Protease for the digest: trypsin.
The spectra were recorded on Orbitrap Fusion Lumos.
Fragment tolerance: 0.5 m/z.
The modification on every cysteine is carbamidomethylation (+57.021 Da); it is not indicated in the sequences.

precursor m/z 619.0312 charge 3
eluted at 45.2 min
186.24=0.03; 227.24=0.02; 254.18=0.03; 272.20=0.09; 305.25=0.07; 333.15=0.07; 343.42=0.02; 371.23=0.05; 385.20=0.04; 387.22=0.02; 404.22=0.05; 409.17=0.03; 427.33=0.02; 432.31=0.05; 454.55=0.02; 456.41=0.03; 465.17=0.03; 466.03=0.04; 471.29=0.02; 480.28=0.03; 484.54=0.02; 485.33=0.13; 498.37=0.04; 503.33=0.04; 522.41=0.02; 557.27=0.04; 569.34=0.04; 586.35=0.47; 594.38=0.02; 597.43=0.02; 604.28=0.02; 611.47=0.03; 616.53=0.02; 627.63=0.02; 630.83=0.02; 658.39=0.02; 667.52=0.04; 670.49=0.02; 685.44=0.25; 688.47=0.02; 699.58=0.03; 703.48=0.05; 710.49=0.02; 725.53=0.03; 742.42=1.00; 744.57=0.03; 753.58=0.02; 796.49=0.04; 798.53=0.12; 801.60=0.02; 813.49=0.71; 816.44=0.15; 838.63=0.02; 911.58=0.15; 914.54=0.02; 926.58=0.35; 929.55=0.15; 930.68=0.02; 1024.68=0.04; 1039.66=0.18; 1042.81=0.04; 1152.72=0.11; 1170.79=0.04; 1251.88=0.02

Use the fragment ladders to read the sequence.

The neutral mass of the precursor (m/z 619.0312, 3+) is 1854.072 Da.

Starting from water plus a proton (19.018), the y series reads from the C-terminus:
y2 272.20: +253.18 = a gap, perhaps P + R
y3 371.23: +99.03 = V
y4 485.33: +114.10 = N
y5 586.35: +101.02 = T
y6 685.44: +99.09 = V
y7 742.42: +56.98 = G
y8 813.49: +71.07 = A
y9 926.58: +113.09 = L/I
y10 1039.66: +113.08 = L/I
y11 1152.72: +113.06 = L/I
From the last y ion up to MH+: 702.36 = unidentified residues

Here is the b series, read from the N-terminus and starting from a proton (1.007):
b ion 333.15: +332.14 = unidentified residues
b ion 432.31: +99.16 = V
b ion 503.33: +71.02 = A
b ion 604.28: +100.95 = T
b ion 816.44: +212.16 = a gap, perhaps D + P, or L/I + V
b ion 929.55: +113.11 = L/I
b ion 1042.81: +113.26 = L/I
b ion 1170.79: +127.98 = a gap, perhaps K/Q, or A + G

b 604.28 plus y 1152.72 differs from the neutral mass plus two protons by 99.09 = V

Partial sequence: [332.14]VATVLLLAGVTNV[253.18]. L is written for L/I.

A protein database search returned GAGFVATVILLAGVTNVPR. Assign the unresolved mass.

332.14 Da is GAGF, whose residues add up to 332.148.
253.18 Da is PR, whose residues add up to 253.154.
The whole peptide comes to 1854.073 Da, against 1854.072 measured.

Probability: 0.99
Identified fragments: y7+ at 742.42, y8+ at 813.49, y5+ at 586.35, y9+ at 926.58, y6+ at 685.44, y10+ at 1039.66, b9+ at 816.44, b10+ at 929.55, b10-H2O+ at 911.58, y4+ at 485.33, b9-H2O+ at 798.53, y11+ at 1152.72, y2+ at 272.20, b4+ at 333.15, a5+ at 404.22, b5+ at 432.31, y3+ at 371.23, b11-H2O+ at 1024.68, b13+ at 1170.79, y6-H2O+ at 667.52, b6+ at 503.33, b11+ at 1042.81, y8-NH3+ at 796.49, y5-NH3+ at 569.34, y2-H2O+ at 254.18, b10+ M+1 at 930.68, b7+ at 604.28